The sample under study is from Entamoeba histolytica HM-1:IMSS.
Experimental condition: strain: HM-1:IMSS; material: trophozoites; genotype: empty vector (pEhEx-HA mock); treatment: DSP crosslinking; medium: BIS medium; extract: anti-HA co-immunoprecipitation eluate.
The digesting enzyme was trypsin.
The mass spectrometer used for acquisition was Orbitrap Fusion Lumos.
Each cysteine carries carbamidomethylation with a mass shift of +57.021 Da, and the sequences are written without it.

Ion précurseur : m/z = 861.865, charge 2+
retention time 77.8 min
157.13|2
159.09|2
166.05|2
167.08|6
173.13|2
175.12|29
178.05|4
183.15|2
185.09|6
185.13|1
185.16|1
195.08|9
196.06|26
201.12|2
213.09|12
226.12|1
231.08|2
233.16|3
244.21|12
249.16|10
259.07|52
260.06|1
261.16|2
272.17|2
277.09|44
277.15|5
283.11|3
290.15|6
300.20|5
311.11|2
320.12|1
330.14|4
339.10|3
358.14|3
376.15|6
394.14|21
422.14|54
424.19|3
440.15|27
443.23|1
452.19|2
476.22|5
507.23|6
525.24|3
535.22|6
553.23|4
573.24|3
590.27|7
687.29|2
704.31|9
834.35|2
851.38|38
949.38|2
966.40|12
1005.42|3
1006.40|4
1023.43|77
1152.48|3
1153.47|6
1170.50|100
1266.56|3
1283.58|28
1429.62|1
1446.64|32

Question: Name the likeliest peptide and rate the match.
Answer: EM(+15.99)YLFGDFNNWDR
Match confidence: almost certain
Runners-up: n/a

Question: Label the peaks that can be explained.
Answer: 175.12 [y1]; 290.15 [y2]; 476.22 [y3]; 590.27 [y4]; 704.31 [y5]; 851.38 [y6]; 966.40 [y7]; 1023.43 [y8]; 1170.50 [y9]; 1283.58 [y10]; 1446.64 [y11]; 277.09 [b2]; 440.15 [b3]; 553.23 [b4]; 573.24 [y4-NH3]; 687.29 [y5-NH3]; 834.35 [y6-NH3]; 949.38 [y7-NH3]; 1005.42 [y8-H2O]; 1006.40 [y8-NH3]; 1152.48 [y9-H2O]; 1153.47 [y9-NH3]; 1266.56 [y10-NH3]; 1429.62 [y11-NH3]; 213.09 [b2-CH4SO]; 259.07 [b2-H2O]; 376.15 [b3-CH4SO]; 422.14 [b3-H2O]; 535.22 [b4-H2O]; 525.24 [a4]; 233.16 [int LF-CO]; 249.16 [int YL-CO]; 261.16 [int LF]; 277.15 [int YL]; 283.11 [int M(+15.99)Y-CO]; 311.11 [int M(+15.99)Y]; 320.12 [int FGD]; 424.19 [int M(+15.99)YL]; 159.09 [imm W]

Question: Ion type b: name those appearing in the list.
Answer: b2, b3 and b4.